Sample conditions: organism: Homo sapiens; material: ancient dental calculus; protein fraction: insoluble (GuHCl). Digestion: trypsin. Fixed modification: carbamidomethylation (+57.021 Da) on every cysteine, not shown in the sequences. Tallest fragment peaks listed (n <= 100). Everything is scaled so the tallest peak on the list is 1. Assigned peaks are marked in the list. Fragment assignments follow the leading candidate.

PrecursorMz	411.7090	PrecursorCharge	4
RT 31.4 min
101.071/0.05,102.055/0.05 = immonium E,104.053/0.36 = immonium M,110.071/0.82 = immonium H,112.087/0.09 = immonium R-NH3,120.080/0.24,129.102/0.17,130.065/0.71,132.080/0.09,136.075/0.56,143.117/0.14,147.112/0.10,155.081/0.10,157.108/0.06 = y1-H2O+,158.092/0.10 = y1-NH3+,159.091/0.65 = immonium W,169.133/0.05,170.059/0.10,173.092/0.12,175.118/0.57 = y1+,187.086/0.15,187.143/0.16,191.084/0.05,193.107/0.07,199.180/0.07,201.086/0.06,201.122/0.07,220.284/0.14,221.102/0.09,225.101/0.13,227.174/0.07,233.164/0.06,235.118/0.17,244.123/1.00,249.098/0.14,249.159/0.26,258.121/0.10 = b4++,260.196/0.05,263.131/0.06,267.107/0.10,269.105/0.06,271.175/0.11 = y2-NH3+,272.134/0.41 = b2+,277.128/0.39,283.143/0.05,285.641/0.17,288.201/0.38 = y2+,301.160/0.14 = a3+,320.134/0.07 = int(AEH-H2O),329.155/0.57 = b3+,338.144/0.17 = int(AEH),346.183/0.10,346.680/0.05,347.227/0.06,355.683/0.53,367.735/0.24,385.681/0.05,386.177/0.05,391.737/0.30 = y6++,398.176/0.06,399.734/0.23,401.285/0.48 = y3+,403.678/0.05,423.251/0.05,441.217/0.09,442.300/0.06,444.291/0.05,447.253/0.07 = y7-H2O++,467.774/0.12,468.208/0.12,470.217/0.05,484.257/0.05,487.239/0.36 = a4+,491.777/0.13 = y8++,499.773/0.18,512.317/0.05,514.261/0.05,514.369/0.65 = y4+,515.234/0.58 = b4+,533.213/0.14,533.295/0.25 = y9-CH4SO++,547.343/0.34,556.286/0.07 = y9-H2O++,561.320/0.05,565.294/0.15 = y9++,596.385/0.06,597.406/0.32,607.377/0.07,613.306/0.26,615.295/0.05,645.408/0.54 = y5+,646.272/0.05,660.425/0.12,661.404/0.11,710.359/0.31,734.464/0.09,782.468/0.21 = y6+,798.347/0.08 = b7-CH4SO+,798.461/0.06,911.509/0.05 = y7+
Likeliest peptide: RDGWM[+15.9949]AEHMLILR [very likely]; RDGWMAEHM[+15.9949]LILR [long shot]
Mods: oxidation on M5; Elemental formula: C71H114N22O19S2; Calculated mass: 1642.8072 Da; Error: -0.2 ppm; Intensity explained: 45%; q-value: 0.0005; Precursor neutral mass: 1642.807 Da